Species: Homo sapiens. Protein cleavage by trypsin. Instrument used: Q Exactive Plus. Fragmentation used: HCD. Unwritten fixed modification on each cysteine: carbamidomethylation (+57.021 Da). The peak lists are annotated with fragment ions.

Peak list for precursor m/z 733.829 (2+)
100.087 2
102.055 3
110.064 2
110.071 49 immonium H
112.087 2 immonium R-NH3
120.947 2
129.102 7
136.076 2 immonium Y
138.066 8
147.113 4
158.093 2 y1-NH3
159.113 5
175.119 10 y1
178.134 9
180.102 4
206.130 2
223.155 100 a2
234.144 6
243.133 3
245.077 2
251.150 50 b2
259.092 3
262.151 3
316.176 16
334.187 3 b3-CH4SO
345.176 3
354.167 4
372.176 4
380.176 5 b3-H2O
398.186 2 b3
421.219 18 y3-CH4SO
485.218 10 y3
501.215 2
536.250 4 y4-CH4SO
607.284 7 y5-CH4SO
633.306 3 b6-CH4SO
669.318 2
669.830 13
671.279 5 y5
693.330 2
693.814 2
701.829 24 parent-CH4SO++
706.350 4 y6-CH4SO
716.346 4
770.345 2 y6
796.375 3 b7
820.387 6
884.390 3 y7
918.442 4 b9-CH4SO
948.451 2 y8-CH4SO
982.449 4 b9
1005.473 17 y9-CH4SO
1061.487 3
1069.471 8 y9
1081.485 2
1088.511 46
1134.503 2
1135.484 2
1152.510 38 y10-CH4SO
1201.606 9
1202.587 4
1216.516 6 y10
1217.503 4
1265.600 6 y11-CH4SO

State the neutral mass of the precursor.
1465.643 Da, found by subtracting 1.00728 from the m/z and multiplying the difference by 2.

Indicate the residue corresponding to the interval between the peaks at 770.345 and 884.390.
The gap is 114.045, which matches asparagine (N), residue mass 114.043.

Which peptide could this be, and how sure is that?
HIM(ox)GQNVADYM(ox)R 99%

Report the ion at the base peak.
That peak, m/z 223.155, is a2: the first 2 residues (HI), charge 1+, minus CO.

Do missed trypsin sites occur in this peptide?
The peptide contains none.